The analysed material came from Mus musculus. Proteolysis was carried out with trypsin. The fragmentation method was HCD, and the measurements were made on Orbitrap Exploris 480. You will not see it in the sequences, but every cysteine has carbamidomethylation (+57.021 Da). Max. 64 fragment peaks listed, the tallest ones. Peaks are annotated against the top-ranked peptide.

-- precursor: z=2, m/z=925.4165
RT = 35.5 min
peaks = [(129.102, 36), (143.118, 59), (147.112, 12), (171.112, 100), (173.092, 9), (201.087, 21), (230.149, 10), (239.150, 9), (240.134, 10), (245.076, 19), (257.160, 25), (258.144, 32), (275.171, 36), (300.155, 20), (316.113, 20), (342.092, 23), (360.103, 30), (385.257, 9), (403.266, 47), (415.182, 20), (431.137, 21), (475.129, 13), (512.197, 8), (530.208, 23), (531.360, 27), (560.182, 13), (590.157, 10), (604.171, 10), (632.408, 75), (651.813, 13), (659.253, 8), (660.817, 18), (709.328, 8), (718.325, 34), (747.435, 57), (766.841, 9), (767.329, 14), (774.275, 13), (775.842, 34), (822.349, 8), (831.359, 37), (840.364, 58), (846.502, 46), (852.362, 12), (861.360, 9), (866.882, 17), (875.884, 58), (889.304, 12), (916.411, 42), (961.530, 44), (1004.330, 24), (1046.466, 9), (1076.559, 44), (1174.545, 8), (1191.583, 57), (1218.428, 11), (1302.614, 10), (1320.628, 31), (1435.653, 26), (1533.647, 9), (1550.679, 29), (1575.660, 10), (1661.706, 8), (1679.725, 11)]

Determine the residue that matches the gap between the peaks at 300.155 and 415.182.
The observed gap, 115.027, agrees with the residue mass of aspartate (D), 115.027.

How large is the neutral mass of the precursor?
By the relation M = (m/z − 1.00728) × 2, M is 1848.818 Da.

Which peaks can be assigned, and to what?
147.112: y(1) +K, 275.171: y(2) +Q, 403.266: y(3) +K, 531.360: y(4) +K, 632.408: y(5) +T, 747.435: y(6) +D, 846.502: y(7) +V, 961.530: y(8) +D, 1076.559: y(9) +D, 1191.583: y(10) +D, 1320.628: y(11) +E, 660.817: y(11)++, 1435.653: y(12) +D, 718.325: y(12)++, 1550.679: y(13) +D, 775.842: y(13)++, 1679.725: y(14) +E, 840.364: y(14)++, 875.884: y(15)++ +A, 171.112: b(2) +VA, 300.155: b(3) +E, 415.182: b(4) +D, 530.208: b(5) +D, 659.253: b(6) +E, 774.275: b(7) +D, 889.304: b(8) +D, 1004.330: b(9) +D, 1218.428: b(11) +VD, 1575.660: b(14) +TKK, 852.362: b(15)++ +Q, 129.102: y(1)-H2O, 257.160: y(2)-H2O, 258.144: y(2)-NH3, 385.257: y(3)-H2O, 1302.614: y(11)-H2O, 651.813: y(11)-H2O++, 709.328: y(12)-H2O++, 1533.647: y(13)-NH3, 766.841: y(13)-H2O++, 767.329: y(13)-NH3++, 1661.706: y(14)-H2O, 831.359: y(14)-H2O++, 866.882: y(15)-H2O++, 512.197: b(5)-H2O, 143.118: a(2), 916.411: prec-H2O++, 173.092: internal AE-CO, 201.087: internal AE, 230.149: internal TK, 245.076: internal ED, 316.113: internal AED, 342.092: internal EDD-H2O, 360.103: internal EDD, 431.137: internal AEDD, 475.129: internal DDED

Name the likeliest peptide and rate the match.
- VAEDDEDDDVDTKKQK [99%]